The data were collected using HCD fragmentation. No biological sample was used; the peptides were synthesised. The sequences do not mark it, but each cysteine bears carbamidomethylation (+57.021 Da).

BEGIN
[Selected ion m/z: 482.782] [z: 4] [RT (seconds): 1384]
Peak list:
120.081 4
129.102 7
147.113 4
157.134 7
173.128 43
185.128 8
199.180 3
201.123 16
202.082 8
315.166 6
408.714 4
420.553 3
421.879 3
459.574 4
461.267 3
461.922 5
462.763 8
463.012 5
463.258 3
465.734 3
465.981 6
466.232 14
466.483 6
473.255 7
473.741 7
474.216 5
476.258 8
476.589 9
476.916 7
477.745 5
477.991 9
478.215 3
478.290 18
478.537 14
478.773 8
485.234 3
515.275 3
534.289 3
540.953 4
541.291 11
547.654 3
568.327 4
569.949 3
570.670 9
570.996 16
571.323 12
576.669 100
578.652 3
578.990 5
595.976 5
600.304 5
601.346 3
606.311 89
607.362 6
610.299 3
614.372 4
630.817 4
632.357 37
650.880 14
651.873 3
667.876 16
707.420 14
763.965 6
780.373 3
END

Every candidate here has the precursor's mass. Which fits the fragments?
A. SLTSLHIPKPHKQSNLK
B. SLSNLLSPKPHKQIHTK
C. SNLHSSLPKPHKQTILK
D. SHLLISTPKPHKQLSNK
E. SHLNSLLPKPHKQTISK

Answer: B, SLSNLLSPKPHKQIHTK.

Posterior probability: 99%
Peak identities: 129.102 (y1-H2O), 147.113 (y1), 173.128 (a2), 201.123 (b2), 315.166 (int(LSN)), 515.275 (b5), 547.654 (y14+++), 576.669 (y15+++), 607.362 (y10++), 614.372 (y16+++), 650.880 (y11++), 651.873 (b12++), 707.420 (y12++), 763.965 (y13++)